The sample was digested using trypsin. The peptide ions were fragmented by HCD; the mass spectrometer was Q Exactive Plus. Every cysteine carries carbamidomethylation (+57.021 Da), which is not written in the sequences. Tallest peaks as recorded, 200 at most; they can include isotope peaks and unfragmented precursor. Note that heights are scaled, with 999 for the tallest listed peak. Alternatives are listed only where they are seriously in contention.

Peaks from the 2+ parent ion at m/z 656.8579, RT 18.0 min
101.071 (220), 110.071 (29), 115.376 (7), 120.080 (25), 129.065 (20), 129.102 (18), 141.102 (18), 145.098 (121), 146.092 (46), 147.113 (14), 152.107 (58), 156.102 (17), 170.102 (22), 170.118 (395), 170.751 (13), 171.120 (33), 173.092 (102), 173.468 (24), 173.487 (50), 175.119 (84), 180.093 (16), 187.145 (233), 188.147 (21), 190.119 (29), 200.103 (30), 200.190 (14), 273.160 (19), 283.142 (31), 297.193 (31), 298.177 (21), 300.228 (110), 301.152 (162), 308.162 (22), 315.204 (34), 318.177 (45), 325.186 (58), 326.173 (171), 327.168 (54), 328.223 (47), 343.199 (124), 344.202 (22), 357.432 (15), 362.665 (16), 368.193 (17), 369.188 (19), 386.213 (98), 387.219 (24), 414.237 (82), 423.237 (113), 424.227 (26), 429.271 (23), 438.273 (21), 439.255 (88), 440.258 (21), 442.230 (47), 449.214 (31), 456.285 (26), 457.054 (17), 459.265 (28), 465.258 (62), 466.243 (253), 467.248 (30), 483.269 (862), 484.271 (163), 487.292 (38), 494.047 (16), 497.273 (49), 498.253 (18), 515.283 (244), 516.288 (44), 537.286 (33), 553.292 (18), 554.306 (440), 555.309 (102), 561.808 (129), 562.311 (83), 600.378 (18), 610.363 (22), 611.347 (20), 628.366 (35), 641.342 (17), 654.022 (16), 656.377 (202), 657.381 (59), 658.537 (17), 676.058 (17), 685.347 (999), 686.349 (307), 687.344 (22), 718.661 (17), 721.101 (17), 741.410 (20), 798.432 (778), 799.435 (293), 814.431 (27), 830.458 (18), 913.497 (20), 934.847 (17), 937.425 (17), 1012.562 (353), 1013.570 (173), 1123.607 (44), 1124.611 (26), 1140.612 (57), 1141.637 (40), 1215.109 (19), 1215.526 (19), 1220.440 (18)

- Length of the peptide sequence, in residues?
  Number of residues: 12.

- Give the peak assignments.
  101.07 Q immonium; 145.10 a2; 173.09 b2; 175.12 y1; 200.10 internal AQ; 273.16 a3; 283.14 b3-H2O; 300.23 internal K(hib)I-CO; 301.15 b3; 315.20 internal QK(hib)-CO; 328.22 internal K(hib)I; 343.20 internal QK(hib); 344.20 internal QK(hib) M+1; 369.19 y4-NH3; 386.21 y4; 387.22 y4 M+1; 414.24 internal AQK(hib); 456.29 internal QK(hib)I; 459.27 internal K(hib)IM; 466.24 y5-NH3; 467.25 y5-NH3 M+1; 483.27 y5; 484.27 y5 M+1; 497.27 b4-H2O; 498.25 b4-NH3; 515.28 b4; 516.29 b4 M+1; 537.29 y6-NH3; 554.31 y6; 555.31 y6 M+1; 610.36 b5-H2O; 611.35 b5-NH3; 628.37 b5; 685.35 y7; 686.35 y7 M+1; 798.43 y8; 799.44 y8 M+1; 1012.56 y9; 1013.57 y9 M+1; 1123.61 y10-NH3; 1124.61 y10-NH3 M+1; 1140.61 y10

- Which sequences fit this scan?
  TAQK(hib)IMAPPGGR - fairly high, 90%